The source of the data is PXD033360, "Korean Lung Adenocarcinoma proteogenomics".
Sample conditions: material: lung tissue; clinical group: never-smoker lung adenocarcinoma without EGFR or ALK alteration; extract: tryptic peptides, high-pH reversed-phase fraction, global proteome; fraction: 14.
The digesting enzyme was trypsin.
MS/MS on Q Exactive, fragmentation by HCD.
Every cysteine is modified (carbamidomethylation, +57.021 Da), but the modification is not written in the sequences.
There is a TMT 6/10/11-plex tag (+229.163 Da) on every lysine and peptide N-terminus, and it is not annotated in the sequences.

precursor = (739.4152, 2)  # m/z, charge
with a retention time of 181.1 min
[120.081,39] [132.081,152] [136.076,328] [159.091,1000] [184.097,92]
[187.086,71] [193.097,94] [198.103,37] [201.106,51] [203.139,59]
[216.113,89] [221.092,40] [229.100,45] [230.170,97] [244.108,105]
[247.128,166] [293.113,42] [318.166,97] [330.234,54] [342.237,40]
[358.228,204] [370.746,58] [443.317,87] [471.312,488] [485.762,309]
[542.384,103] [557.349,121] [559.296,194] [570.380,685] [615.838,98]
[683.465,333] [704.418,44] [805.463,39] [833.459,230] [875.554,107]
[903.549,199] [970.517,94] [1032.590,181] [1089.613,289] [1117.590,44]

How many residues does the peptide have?
12 residues in total.

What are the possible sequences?
GALVLGYEGWLA, probability 99%

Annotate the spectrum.
imm Y 136.076; imm W 159.091; internal GY-CO 193.097; y2 203.139; internal GW-CO 216.113; internal GY 221.092; tag ion 230.170; internal GW 244.108; internal YE 293.113; a2 330.234; b2 358.228; a3 443.317; b3 471.312; a4 542.384; b4 570.380; b5 683.465; a7 875.554; b7 903.549; b8 1032.590; b9 1089.613

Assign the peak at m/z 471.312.
That peak, m/z 471.312, is b3: the first 3 residues (GAL), charge 1+.

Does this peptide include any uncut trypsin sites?
None.